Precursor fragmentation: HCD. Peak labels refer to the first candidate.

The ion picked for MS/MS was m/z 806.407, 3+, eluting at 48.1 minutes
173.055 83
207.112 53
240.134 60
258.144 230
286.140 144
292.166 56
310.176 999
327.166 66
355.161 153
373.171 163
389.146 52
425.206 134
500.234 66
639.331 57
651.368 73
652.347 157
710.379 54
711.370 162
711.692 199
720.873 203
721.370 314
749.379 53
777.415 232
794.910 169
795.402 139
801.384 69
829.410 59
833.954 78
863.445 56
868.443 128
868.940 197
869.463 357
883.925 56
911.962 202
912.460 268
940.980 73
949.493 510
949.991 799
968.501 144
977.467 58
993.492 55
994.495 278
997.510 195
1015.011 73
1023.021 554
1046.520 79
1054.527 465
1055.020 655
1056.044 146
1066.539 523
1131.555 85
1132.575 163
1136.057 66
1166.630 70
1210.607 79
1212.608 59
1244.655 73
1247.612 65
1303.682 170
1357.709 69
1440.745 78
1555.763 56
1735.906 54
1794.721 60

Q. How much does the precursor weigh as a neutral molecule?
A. With 1.00728 as the proton mass, (m/z − 1.00728) × 3 = 2416.199 Da.

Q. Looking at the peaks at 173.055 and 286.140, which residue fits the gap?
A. Gap 113.085: leucine or isoleucine (L/I), residue mass 113.084.

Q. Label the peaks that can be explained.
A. 173.055 b2; 258.144 a3; 286.140 b3; 292.166 y2-H2O; 310.176 y2; 355.161 b4-H2O; 373.171 b4; 425.206 y3; 651.368 y5; 652.347 y10++; 720.873 y11++; 721.370 y11++ 13C; 749.379 y6-NH3; 777.415 y12++; 833.954 y13++; 863.445 y7; 869.463 y14++; 883.925 b15++; 940.980 y15-NH3++; 949.493 y15++; 949.991 y15++ 13C; 977.467 b9; 1023.021 y16++; 1054.527 b18++; 1055.020 b18++ 13C; 1066.539 y17++; 1136.057 b19++; 1166.630 y9; 1303.682 y10; 1440.745 y11

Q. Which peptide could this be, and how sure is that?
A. N(+0.98)GLSFC(+57.02)AILHHFRPDLIDYK
Assignment confidence: secure, 99%

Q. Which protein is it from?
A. EH domain-binding protein 1 (EHBP1, Q8NDI1), residues 474 to 493.

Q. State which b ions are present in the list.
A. b2, b3, b4, b9, b15, b18 and b19.

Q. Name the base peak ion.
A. The ion y2 accounts for m/z 310.176: the last 2 residues (YK), charge 1+.

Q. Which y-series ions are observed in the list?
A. y2, y3, y5, y7, y9, y10, y11, y12, y13, y14, y15, y16 and y17.